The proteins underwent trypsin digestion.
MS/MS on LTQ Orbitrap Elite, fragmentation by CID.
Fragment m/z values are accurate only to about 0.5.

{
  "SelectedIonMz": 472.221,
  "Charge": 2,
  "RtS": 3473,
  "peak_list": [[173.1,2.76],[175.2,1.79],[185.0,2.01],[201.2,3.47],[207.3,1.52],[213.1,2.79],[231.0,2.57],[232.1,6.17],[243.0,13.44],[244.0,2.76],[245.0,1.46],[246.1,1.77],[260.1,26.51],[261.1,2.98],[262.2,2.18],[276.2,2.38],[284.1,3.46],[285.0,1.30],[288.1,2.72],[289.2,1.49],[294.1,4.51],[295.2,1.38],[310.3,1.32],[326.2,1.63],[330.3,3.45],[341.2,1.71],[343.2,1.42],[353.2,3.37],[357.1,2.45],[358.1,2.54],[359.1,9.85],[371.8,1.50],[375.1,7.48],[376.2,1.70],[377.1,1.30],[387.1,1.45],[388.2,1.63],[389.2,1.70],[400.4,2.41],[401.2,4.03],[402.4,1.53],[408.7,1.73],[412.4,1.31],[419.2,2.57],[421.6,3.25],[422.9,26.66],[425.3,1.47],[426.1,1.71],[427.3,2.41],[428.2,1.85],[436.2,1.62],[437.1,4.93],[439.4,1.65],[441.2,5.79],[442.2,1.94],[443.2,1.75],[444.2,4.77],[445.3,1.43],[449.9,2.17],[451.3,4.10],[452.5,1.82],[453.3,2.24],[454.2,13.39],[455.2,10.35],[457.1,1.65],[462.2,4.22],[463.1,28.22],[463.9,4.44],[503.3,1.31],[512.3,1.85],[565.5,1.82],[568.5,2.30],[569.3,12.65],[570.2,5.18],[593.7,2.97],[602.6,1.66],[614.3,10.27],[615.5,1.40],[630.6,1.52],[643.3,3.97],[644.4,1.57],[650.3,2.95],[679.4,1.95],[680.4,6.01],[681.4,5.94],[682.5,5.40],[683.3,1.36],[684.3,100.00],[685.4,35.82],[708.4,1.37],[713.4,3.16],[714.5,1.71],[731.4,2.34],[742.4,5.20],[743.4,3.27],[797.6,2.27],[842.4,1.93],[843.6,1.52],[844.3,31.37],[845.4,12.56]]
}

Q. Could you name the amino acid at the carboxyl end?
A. Lysine (K)

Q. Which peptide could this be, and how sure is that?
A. VC(cam)DGAFFK
Confidence: almost certain

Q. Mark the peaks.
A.
232.1 a(2)
260.1 b(2)
276.2 y(2)-H2O
294.1 y(2)
357.1 b(3)-H2O
375.1 b(3)
376.2 b(3) iso1
422.9 y(7)++
441.2 y(3)
442.2 y(3) iso1
463.1 p-H2O++
569.3 y(5)
570.2 y(5) iso1
650.3 b(6)
684.3 y(6)
685.4 y(6) iso1
844.3 y(7)
845.4 y(7) iso1

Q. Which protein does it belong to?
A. Thioredoxin reductase (HNR31_002527, A0A7V9Z7Z9), residues 137 to 144.

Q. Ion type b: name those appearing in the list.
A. b2, b3 and b6.

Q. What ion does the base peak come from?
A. Ion y(6) is the peak at m/z 684.3: the last 6 residues (DGAFFK), charge 1+.

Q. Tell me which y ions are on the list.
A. y2, y3, y5, y6 and y7.